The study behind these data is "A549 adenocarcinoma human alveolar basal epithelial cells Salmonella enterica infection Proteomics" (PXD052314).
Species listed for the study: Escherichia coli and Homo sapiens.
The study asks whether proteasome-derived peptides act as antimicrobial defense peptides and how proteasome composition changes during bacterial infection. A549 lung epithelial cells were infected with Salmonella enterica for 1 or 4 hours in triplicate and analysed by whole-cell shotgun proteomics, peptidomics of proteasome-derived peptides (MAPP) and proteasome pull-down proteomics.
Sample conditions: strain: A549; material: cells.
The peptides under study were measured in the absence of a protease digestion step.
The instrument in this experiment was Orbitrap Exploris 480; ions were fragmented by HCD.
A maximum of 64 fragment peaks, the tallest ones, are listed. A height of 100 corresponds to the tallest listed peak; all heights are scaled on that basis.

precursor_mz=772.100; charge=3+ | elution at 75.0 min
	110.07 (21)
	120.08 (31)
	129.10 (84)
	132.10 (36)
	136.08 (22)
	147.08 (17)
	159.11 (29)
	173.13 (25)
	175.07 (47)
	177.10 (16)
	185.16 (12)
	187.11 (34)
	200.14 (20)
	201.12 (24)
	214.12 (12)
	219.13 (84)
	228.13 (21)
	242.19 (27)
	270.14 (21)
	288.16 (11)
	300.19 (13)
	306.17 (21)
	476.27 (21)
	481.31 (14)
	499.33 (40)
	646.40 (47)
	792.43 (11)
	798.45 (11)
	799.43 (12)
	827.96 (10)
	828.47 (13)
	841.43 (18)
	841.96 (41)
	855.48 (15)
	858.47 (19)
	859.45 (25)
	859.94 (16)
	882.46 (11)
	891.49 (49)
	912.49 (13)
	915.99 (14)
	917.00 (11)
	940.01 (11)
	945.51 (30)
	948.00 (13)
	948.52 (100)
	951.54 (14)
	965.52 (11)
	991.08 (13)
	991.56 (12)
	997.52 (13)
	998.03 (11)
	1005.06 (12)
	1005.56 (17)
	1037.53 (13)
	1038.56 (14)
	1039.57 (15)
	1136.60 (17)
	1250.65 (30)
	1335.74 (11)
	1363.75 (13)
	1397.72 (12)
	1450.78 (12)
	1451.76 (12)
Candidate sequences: {"SVLKAFPDSPGLNRTVVNISSL": 0.99}
Modified residues: none
Formula: C103H172N28O32
Calculated monoisotopic mass: 2313.2692 Da
Matched intensity: 58%
Cleavages seen: 13 of 21
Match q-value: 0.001
Source protein: Sepiapterin reductase (SPR, P35270)
Species: Homo sapiens
Observed mass: 2313.278 Da
Residues the ladder does not order: S1-V2, K4-A5, P7-D8, P10-T15
Annotation: [(132.10, "y1"), (219.13, "y2"), (306.17, "y3"), (187.11, "b2"), (300.19, "b3"), (499.33, "b5"), (646.40, "b6"), (858.47, "b8"), (945.51, "b9"), (792.43, "b15(2+)"), (841.96, "b16(2+)"), (891.49, "b17(2+)"), (948.52, "b18(2+)"), (1005.06, "b19(2+)"), (201.12, "y2-H2O"), (288.16, "y3-H2O"), (481.31, "b5-H2O"), (940.01, "b18-NH3(2+)"), (1039.57, "b20-H2O(2+)"), (159.11, "a2"), (147.08, "int. SS-CO"), (175.07, "int. SS"), (200.14, "int. KA"), (214.12, "int. VN"), (228.13, "int. LN"), (242.19, "int. LK"), (120.08, "Imm-F"), (1005.56, "b19(2+) iso1")]